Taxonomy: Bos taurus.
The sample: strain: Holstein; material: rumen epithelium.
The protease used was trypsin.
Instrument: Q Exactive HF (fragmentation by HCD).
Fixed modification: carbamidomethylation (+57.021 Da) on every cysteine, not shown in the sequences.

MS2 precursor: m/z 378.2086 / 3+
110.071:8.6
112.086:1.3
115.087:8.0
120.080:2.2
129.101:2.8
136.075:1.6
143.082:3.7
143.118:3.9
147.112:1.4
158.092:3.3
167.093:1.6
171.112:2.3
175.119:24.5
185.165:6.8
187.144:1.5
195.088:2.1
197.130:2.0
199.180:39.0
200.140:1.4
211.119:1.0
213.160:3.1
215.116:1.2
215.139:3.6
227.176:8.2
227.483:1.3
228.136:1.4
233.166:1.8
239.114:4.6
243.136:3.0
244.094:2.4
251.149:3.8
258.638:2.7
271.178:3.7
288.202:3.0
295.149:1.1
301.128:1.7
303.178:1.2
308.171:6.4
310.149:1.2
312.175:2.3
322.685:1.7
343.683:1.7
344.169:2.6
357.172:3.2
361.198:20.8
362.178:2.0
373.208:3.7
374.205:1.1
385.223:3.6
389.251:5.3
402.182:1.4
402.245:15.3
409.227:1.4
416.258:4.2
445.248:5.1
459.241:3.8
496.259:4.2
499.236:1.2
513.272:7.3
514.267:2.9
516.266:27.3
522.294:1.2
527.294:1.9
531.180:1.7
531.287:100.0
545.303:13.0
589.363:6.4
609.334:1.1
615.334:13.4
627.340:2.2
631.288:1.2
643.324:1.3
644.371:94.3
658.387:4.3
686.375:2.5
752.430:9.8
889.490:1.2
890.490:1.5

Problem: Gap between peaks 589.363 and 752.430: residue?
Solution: Observed 163.067, residue mass 163.063, matched to tyrosine (Y).

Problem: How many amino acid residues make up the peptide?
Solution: 10 amino acid residues.

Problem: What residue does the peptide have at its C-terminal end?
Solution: R = arginine.

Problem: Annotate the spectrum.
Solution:
175.12  y1 +R
288.20  y2 +I
389.25  y3 +T
589.36  y5 +SI
752.43  y6 +Y
889.49  y7 +H
445.25  y7++
531.29  y9++ +AT
143.08  b2 +AA
631.29  b6
158.09  y1-NH3
271.18  y2-NH3
115.09  a2
310.15  internal ATH
110.07  H immonium
112.09  R-NH3 immonium
136.08  Y immonium

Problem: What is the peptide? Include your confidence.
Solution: AATHYSITIR (0.99)

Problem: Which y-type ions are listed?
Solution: y1, y2, y3, y5, y6, y7 and y9.